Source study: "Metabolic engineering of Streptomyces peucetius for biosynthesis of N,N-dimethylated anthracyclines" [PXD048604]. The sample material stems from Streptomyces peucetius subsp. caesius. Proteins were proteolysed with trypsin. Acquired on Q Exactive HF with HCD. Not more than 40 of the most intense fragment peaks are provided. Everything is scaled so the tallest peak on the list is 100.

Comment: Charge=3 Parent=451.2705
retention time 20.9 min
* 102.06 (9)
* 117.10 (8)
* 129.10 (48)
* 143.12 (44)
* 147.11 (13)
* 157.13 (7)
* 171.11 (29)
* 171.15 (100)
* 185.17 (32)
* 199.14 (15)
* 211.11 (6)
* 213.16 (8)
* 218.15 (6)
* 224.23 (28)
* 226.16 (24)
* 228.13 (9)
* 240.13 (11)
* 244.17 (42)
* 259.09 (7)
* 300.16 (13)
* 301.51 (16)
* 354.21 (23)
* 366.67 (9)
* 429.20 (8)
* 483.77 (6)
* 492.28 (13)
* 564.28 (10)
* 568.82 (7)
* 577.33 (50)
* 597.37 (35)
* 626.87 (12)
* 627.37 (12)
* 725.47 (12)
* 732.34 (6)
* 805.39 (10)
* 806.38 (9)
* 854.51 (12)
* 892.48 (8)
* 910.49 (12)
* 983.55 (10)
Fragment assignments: imm E (102.06), y(1)-H2O (129.10), internal GL-CO (143.12), y(1) (147.11), internal GL (171.11), a(2) (171.15), b(2) (199.14), y(2)-H2O (226.16), y(2) (244.17), internal EE (259.09), internal GLE (300.16), y(3)-H2O (354.21), internal GLEE (429.20), y(8)-NH3²⁺ (483.77), y(8)²⁺ (492.28), y(10)-NH3²⁺ (568.82), y(10)²⁺ (577.33), y(5) (597.37), y(11)²⁺ (626.87), y(11)²⁺ iso1 (627.37), y(6) (725.47), y(7) (854.51), y(8) (983.55)
Plausible peptides:
  VVGLEEKPKQPK - 0.99
Calculated mass: 1350.7871 Da; Matched intensity: 73%; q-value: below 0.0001; Protein match: Glucose-1-phosphate thymidylyltransferase (OGH68_11775, A0ABY6I525); Taxon: Streptomyces peucetius